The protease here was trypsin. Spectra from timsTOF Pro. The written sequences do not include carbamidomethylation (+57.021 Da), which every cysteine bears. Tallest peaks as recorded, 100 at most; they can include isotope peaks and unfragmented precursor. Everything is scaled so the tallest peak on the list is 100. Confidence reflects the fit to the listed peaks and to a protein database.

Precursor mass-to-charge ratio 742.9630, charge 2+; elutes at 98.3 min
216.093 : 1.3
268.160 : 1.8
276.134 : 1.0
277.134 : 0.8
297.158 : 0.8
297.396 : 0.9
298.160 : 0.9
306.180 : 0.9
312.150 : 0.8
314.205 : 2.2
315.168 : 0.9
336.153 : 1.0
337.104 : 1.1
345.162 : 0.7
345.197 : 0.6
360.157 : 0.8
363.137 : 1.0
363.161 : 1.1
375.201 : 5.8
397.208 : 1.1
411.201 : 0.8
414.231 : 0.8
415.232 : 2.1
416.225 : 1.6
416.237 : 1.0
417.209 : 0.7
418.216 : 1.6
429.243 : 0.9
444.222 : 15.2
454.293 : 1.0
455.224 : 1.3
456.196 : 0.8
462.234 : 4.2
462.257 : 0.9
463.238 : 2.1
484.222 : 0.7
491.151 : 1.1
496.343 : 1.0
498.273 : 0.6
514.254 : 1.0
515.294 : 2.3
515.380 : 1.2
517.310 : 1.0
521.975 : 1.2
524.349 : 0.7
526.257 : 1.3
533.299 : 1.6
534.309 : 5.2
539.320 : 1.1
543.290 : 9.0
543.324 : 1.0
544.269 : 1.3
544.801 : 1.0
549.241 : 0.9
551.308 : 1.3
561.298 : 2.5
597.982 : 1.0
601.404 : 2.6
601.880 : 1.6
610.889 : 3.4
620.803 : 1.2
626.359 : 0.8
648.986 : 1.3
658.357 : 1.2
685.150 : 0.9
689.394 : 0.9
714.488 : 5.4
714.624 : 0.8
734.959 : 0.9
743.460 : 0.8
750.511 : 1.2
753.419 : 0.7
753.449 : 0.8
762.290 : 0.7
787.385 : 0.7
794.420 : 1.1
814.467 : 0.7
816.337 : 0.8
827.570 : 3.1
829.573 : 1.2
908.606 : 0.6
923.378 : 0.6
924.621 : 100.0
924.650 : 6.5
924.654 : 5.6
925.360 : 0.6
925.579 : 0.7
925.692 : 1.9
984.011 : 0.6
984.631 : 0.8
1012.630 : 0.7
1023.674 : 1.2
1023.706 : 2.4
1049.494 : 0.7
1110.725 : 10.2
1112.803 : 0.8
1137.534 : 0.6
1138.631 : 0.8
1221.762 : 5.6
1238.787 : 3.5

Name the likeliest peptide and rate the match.
VFQSVPLLSLILR
Chance of being right: 0.99

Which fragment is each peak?
mz,ion
601.404,y5
714.488,y6
827.570,y7
924.621,y8
1023.706,y9
1110.725,y10
1238.787,y11
375.201,b3
462.234,b4
561.298,b5
658.357,b6
1221.762,y11-NH3
610.889,y11-H2O++
444.222,b4-H2O
543.290,b5-H2O
544.269,b5-NH3
753.419,b7-H2O
276.134,int(FQ)
297.158,int(QSV-H2O)
314.205,int(LLS)
315.168,int(QSV)
463.238,b4 13C

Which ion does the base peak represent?
The signal at m/z 924.621 corresponds to y8, namely the last 8 residues (PLLSLILR), charge 1+.

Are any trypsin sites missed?
No missed cleavages.

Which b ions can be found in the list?
b3, b4, b5 and b6.